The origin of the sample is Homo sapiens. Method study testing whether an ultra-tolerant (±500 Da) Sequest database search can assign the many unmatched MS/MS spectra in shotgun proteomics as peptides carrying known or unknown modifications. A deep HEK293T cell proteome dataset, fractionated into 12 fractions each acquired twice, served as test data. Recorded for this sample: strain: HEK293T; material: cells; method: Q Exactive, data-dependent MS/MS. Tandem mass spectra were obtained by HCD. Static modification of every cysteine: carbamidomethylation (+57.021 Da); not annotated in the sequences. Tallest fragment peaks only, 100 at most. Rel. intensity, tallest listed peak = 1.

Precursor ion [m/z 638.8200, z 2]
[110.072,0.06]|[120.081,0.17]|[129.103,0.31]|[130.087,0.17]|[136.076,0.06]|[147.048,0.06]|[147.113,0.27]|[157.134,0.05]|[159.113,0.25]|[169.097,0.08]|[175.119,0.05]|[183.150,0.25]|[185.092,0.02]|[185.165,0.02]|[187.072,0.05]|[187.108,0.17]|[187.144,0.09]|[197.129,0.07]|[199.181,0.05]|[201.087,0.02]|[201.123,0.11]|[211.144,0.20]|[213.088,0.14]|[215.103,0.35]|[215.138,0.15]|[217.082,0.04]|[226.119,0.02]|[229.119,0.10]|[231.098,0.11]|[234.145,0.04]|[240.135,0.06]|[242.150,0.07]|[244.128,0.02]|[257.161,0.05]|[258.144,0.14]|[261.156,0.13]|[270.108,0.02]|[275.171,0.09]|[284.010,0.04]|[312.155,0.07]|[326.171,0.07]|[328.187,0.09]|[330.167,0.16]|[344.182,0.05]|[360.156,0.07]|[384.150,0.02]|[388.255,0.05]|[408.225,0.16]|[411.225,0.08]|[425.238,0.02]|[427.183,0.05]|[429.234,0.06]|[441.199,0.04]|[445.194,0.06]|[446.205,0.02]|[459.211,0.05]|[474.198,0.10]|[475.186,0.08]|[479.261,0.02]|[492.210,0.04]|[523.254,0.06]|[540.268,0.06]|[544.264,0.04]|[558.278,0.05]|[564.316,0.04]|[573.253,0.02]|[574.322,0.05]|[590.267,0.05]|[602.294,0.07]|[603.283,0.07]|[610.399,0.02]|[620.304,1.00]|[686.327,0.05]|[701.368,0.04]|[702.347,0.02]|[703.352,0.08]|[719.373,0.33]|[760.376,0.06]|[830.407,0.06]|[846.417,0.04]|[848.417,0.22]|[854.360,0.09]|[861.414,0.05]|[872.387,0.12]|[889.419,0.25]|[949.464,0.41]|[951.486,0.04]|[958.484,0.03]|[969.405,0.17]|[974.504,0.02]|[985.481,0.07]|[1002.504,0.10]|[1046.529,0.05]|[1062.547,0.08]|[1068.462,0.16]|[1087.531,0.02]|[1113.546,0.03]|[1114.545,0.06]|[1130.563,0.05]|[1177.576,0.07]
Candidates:
  VDITEVPDFNK (prob. 90%)
Molecular formula: C57H89N13O20
Precursor mass error: -7.2 ppm
Matched intensity: 60%
Protein match: Thioredoxin-like protein 4A (TXNL4A, P83876)
Protein positions: 61-71
Precursor neutral mass: 1275.625 Da
Order not shown by the fragments: none
Peak identities: 120.081 [Imm-F], 129.103 [y1-H2O], 130.087 [y1-NH3], 147.113 [y1], 185.092 [int. PD-CO], 187.108 [a2], 187.144 [int. IT-CO], 197.129 [int. VP], 201.123 [int. DI-CO], 213.088 [int. PD], 215.103 [b2], 215.138 [int. IT], 229.119 [int. DI], 231.098 [int. TE], 244.128 [y2-NH3], 261.156 [y2], 312.155 [int. VPD], 326.171 [int. EVP], 328.187 [b3], 330.167 [int. DIT], 344.182 [int. ITE], 360.156 [int. PDF], 408.225 [y3], 411.225 [b4-H2O], 429.234 [b4], 441.199 [int. EVPD], 459.211 [int. DITE], 474.198 [int. PDFN], 523.254 [y4], 540.268 [b5-H2O], 558.278 [b5], 602.294 [y5-H2O], 603.283 [y5-NH3], 620.304 [y5], 701.368 [y6-H2O], 702.347 [y6-NH3], 719.373 [y6], 830.407 [y7-H2O], 848.417 [y7], 949.464 [y8], 1062.547 [y9], 1177.576 [y10]